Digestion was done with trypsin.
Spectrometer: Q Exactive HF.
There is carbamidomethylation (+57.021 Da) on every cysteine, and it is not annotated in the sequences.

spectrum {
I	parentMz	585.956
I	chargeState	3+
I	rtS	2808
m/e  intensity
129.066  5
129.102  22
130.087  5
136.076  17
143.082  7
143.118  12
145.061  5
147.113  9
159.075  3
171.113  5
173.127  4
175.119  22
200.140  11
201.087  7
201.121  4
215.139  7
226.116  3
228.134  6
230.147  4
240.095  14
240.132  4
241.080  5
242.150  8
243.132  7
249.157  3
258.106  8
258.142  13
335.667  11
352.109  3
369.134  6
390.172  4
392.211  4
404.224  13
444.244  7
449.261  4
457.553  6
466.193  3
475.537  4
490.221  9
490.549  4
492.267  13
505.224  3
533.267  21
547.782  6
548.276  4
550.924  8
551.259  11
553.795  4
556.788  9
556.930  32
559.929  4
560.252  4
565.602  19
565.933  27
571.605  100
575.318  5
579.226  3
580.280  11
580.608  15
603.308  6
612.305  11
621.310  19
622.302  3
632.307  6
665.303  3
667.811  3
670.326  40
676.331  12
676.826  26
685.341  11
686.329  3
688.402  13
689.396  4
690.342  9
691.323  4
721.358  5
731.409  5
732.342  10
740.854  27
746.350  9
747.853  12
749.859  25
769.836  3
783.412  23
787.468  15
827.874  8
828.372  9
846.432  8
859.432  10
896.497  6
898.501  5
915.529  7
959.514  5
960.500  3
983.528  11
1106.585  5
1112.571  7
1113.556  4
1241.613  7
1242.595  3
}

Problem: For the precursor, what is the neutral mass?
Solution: 1754.846 Da. Working: subtract the proton mass 1.00728 from the m/z, then multiply by 3.

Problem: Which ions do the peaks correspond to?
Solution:
b2	145.061
y1	175.119
a3	230.147
b3-H2O	240.132
b3	258.142
y6++	335.667
y7++	392.211
y4	404.224
y9++	492.267
y5	533.267
y10-H2O++	547.782
y10-NH3++	548.276
y10++	556.788
precursor-NH3+++	580.280
b11++	612.305
y11++	621.310
b12-H2O++	667.811
y6	670.326
y12-H2O++	676.331
b12++	676.826
y12++	685.341
y13-H2O++	740.854
y13++	749.859
y7	783.412
y8	896.497
y9	983.528
y10	1112.571
y11	1241.613

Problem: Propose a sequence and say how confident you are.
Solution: SGIEQEESLLHESAAR
ID confidence: 99%

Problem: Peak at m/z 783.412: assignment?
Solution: The peak at m/z 783.412 comes from y7, that is, the last 7 residues (LHESAAR), charge 1+.

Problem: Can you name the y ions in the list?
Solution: y1, y4, y5, y6, y7, y8, y9, y10, y11, y12 and y13.

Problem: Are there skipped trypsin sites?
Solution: None were missed.